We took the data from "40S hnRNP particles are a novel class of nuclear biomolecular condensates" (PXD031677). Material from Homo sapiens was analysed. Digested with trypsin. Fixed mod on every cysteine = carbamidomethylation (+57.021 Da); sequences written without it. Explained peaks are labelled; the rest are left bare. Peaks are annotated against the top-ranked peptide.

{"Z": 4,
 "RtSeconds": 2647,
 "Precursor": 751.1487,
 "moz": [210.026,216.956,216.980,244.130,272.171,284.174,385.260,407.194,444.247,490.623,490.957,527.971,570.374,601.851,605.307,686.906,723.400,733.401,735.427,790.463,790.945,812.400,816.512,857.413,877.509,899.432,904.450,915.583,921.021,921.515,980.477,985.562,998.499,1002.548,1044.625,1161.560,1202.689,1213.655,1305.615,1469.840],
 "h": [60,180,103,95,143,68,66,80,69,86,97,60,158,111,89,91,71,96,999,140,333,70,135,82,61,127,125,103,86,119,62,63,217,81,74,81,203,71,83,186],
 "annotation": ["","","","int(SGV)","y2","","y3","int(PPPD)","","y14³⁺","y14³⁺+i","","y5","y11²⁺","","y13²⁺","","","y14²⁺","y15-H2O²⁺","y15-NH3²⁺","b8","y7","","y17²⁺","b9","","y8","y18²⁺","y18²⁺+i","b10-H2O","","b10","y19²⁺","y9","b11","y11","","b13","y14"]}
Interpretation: KYGGPPPDSVYSGVQPGIGTEVFVGKIPR
Reliability: 0.99
Not ruled out: none in contention
PTMs: none; Elemental formula: C138H213N35O40; Calculated monoisotopic mass: 3000.5709 Da; Precursor mass error: -1.7 ppm; Matched intensity: 78%; Bonds covered: 15 of 28; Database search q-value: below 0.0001; Protein: Heterogeneous nuclear ribonucleoprotein R (HNRNPR, O43390); Organism: Homo sapiens; Measured neutral mass: 3000.566 Da; Residues the ladder does not order: K1-D8, V14-Q15, G17-I18, G19-T20, F23-V24, G25-K26, P28-R29